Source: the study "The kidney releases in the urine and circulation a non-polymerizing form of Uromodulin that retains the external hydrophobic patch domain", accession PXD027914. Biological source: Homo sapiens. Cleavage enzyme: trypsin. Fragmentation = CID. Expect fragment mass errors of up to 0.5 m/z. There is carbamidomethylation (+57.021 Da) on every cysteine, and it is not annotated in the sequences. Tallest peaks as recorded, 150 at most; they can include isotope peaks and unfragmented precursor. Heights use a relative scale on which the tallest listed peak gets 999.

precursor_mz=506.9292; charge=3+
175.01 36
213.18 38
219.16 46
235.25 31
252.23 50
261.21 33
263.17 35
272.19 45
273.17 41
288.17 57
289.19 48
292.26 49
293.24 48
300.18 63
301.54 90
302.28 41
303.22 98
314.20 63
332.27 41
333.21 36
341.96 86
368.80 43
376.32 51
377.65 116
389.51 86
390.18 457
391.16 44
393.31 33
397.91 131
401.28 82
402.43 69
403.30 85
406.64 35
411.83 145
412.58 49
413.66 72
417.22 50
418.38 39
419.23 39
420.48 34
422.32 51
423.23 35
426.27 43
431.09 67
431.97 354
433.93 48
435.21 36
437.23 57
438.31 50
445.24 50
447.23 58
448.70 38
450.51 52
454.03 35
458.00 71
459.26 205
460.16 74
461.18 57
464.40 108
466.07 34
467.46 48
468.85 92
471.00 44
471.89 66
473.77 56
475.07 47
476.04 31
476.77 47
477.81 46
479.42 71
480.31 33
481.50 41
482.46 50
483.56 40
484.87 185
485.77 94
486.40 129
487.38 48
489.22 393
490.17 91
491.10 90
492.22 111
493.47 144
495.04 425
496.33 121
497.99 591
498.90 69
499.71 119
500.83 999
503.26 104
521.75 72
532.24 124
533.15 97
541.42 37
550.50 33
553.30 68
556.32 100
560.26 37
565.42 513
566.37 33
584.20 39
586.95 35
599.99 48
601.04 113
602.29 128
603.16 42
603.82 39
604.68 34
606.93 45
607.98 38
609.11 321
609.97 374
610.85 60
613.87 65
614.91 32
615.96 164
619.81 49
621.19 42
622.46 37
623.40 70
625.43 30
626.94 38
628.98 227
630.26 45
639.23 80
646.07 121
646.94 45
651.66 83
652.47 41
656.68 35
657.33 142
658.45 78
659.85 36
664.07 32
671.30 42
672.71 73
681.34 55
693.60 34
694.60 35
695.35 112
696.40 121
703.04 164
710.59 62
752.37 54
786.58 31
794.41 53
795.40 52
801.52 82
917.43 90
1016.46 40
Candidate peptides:
* YHTPSAPYVLSQR (confidence 99%)
Modifications: none
Chemical formula: C69H103N19O20
Precursor mass error: +2.0 ppm
Matched intensity: 32%
Bond coverage: 7 of 12
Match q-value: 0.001
From protein: Osteoclast-associated immunoglobulin-like receptor (OSCAR, Q8IYS5)
Residues: 197-209
Residues whose order the peaks leave open: Y1-H2, T3-A6, Q12-R13
Identified fragments: 303.22 y_2; 377.65 b_7^2; 390.18 y_3; 391.16 y_3 iso1; 431.97 y_7^2; 459.26 b_8^2; 499.71 b_9-18^2; 500.83 precursor-18^3; 503.26 y_4; 556.32 b_10-18^2; 565.42 b_10^2; 602.29 y_5; 603.16 y_5 iso1; 609.11 b_11^2; 609.97 y_11^2; 657.33 b_6; 658.45 b_6 iso1; 917.43 b_8; 1016.46 b_9